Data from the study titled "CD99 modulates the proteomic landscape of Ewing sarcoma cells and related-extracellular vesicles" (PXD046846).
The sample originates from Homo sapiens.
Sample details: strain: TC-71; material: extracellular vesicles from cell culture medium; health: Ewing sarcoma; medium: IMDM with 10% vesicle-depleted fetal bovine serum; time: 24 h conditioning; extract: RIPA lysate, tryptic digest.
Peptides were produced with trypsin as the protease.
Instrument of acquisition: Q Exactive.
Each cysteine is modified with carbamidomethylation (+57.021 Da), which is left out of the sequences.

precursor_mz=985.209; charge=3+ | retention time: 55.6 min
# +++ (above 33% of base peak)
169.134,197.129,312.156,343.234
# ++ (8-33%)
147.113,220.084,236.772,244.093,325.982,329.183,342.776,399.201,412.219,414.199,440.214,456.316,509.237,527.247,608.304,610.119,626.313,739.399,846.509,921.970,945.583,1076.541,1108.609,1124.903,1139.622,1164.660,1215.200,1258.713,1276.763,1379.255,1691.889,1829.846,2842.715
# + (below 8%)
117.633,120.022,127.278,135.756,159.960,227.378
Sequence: [Delta:H(2)C(2)]-AVDQSVLLMRPEAELSAATVYNLLPVK
Reliability: about even
Observed mass: 2952.605 Da
Identified fragments: 147.113 y1 +K; 343.234 y3 +PV; 456.316 y4 +L; 846.509 y7 +YNL; 945.583 y8 +V; 1164.660 y21++; 1379.255 y25++; 197.129 b2 +[Delta:H(2)C(2)]-AV; 312.156 b3 +D; 440.214 b4 +Q; 527.247 b5 +S; 626.313 b6 +V; 739.399 b7 +L; 1139.622 b10 +LMR; 1258.713 y12-NH3; 509.237 b5-H2O; 608.304 b6-H2O; 169.134 a2; 412.219 a4; 244.093 internal DQ